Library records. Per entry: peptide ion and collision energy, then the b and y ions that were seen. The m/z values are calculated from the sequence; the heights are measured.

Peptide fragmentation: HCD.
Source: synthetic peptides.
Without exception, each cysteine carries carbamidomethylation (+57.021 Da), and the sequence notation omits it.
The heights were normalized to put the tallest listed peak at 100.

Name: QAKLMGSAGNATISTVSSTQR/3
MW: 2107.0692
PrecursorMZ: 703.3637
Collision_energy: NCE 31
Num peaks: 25
175.119 10 y1
200.103 6 b2
303.178 4 y2
404.225 5 y3
422.721 3 b9^2+
441.282 4 b4
479.742 10 b10^2+
491.257 18 y4
515.261 17 b11^2+
565.785 8 b12^2+
578.289 57 y5
629.344 2 b6
677.358 29 y6
716.367 3 b15^2+
716.376 3 b7
778.405 32 y7
787.413 3 b8
844.435 6 b9
865.437 100 y8
958.477 3 b10
978.521 32 y9
1029.515 3 b11
1079.569 21 y10
1130.562 4 b12
1150.606 4 y11

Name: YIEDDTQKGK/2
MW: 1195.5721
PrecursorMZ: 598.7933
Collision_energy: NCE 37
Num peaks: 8
204.134 14 y2
277.155 11 b2
332.229 39 y3
460.288 7 y4
561.336 14 y5
676.362 10 y6
791.389 34 y7
920.432 100 y8

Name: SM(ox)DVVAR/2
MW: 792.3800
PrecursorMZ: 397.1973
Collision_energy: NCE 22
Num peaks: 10
175.119 4 y1
235.075 22 b2
246.156 9 y2
345.224 21 y3
350.102 10 b3
353.681 17 y6^2+
444.293 16 y4
449.170 5 b4
559.320 100 y5
706.355 2 y6

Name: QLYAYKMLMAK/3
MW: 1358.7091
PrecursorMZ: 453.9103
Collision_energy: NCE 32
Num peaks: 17
147.113 68 y1
218.150 60 y2
242.150 5 b2
349.190 53 y3
361.209 19 y6^2+
405.213 5 b3
442.740 30 y7^2+
462.274 50 y4
478.259 48 y8^2+
559.790 34 y9^2+
593.315 100 y5
607.309 12 b10^2+
616.333 4 y10^2+
639.314 7 b5
721.410 49 y6
884.473 21 y7
955.510 15 y8

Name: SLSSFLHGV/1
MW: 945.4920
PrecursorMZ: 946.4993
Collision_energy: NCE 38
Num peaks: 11
175.108 2 y2
201.123 48 b2
288.155 14 b3
312.167 100 y3
375.187 5 b4
425.251 9 y4
522.256 6 b5
635.340 2 b6
746.383 2 y7
772.399 2 b7
829.420 2 b8

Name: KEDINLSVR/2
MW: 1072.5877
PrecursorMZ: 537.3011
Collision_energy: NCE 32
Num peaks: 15
175.119 20 y1
258.145 9 b2
274.187 3 y2
361.219 15 y3
373.172 14 b3
474.303 14 y4
486.256 4 b4
588.346 44 y5
600.299 2 b5
701.430 43 y6
713.383 2 b6
800.415 2 b7
816.457 94 y7
899.483 2 b8
945.500 100 y8

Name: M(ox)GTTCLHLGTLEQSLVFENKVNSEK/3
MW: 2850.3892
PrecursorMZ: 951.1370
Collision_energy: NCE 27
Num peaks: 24
147.113 19 y1
205.064 20 b2
276.155 12 y2
363.187 15 y3
477.230 14 y4
547.777 13 y9^2+
680.274 14 b6
697.370 16 y12^2+
729.839 27 b13^2+
773.355 31 b14^2+
818.437 29 y7
879.432 14 b16^2+
947.479 33 y8
961.497 33 y17^2+
1018.039 18 y18^2+
1086.568 36 y19^2+
1094.548 100 y9
1143.110 21 y20^2+
1193.616 46 y10
1273.650 22 y22^2+
1306.700 15 y11
1330.613 23 b12
1393.732 16 y12
1658.788 12 b15

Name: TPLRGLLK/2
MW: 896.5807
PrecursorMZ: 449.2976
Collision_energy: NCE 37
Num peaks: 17
147.113 100 y1
199.108 8 b2
260.197 22 y2
263.161 2 b5^2+
312.192 2 b3
319.703 6 b6^2+
373.281 1 y3
376.245 1 b7^2+
398.774 80 y7^2+
430.302 6 y4
468.293 9 b4
525.314 14 b5
586.404 10 y5
638.398 62 b6
699.488 30 y6
751.482 26 b7
796.540 28 y7

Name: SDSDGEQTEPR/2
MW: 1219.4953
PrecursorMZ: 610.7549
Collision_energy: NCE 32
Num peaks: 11
175.119 27 y1
203.066 56 b2
272.172 100 y2
401.214 10 y3
502.262 47 y4
509.725 6 y9^2+
630.321 70 y5
759.363 9 y6
816.385 70 y7
931.412 30 y8
1018.444 43 y9

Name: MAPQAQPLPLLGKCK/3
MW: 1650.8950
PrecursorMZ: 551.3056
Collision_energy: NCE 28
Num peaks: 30
147.113 3 y1
203.085 36 b2
246.634 1 y4^2+
300.138 1 b3
303.176 5 y5^2+
307.143 7 y2
359.718 1 y6^2+
408.244 58 y7^2+
428.196 2 b4
435.238 2 y3
464.786 1 y8^2+
492.260 28 y4
499.233 3 b5
513.312 19 y9^2+
577.342 2 y10^2+
605.344 22 y5
612.860 19 y11^2+
627.292 16 b6
676.890 8 y12^2+
718.428 9 y6
724.345 4 b7
725.416 100 y13^2+
760.935 8 y14^2+
815.481 98 y7
837.429 2 b8
928.565 1 y8
1025.618 20 y9
1047.566 1 b10
1153.676 1 y10
1224.713 5 y11

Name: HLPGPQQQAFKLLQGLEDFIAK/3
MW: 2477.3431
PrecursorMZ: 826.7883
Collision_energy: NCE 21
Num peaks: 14
147.113 2 y1
218.150 2 y2
251.150 78 b2
478.302 4 y4
593.329 1 y5
673.372 3 b12^2+
729.914 5 b13^2+
793.944 5 b14^2+
892.477 4 y8
1001.031 3 b18^2+
1020.536 3 y9
1114.607 100 y20^2+
1131.108 3 b20^2+
1133.620 2 y10